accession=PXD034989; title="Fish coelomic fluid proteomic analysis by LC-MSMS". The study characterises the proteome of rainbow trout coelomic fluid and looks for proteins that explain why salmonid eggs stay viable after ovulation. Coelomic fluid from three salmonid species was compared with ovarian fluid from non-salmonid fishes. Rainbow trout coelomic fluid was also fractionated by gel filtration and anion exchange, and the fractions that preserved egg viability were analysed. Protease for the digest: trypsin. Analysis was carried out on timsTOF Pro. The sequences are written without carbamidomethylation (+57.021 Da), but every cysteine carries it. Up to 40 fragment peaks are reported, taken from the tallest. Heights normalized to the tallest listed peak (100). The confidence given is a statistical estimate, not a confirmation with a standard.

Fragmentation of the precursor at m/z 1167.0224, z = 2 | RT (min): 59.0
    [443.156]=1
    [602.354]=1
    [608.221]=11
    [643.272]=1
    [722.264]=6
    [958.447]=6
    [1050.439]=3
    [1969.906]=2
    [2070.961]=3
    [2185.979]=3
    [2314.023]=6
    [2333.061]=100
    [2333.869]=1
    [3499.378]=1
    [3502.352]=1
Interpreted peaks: 608.221: y5+; 722.264: y6+; 958.447: b8+; 1050.439: y9+; 1969.906: b17+; 2070.961: b18+; 2185.979: b19+
Assignment: VEDTDRLEPEVSQLNPM(+15.99)TDE
How sure: 90%
Mods: oxidation on M17
Calculated mass: 2332.0377 Da
Precursor error: -3.2 ppm
Intensity explained: 23%
Bonds covered: 7 of 19
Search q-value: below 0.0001
Measured neutral mass: 2332.030 Da